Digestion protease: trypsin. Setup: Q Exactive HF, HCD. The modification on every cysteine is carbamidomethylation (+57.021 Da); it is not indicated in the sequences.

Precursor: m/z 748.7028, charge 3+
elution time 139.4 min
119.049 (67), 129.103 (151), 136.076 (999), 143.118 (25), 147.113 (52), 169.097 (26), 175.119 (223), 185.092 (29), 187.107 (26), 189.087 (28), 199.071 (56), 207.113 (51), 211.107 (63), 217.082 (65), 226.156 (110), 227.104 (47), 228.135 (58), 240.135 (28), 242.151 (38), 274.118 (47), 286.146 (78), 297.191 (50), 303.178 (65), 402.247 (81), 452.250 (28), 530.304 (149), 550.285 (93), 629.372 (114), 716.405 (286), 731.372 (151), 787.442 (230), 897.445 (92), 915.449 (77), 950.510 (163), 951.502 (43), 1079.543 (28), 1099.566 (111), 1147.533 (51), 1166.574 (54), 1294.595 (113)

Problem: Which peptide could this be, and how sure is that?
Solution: (-17.03)-QPAPKPEPSYSEYASVQVQR
How sure: 99%

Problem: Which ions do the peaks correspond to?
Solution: Imm-Y at 136.076, internal PA at 169.097, y_1 at 175.119, internal PS at 185.092, internal SV at 187.107, internal SE-CO at 189.087, internal SE-H2O at 199.071, internal SE at 217.082, internal PK at 226.156, internal PE at 227.104, internal VQ at 228.135, internal APK at 297.191, y_2 at 303.178, y_3 at 402.247, internal PKPE at 452.250, y_4 at 530.304, y_5 at 629.372, y_6 at 716.405, b_7 at 731.372, y_7 at 787.442, b_9-H2O at 897.445, b_9 at 915.449, y_8 at 950.510, y_9 at 1079.543, b_11-H2O at 1147.533, y_10 at 1166.574, b_12 at 1294.595

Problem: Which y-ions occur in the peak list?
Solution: y1, y2, y3, y4, y5, y6, y7, y8, y9 and y10.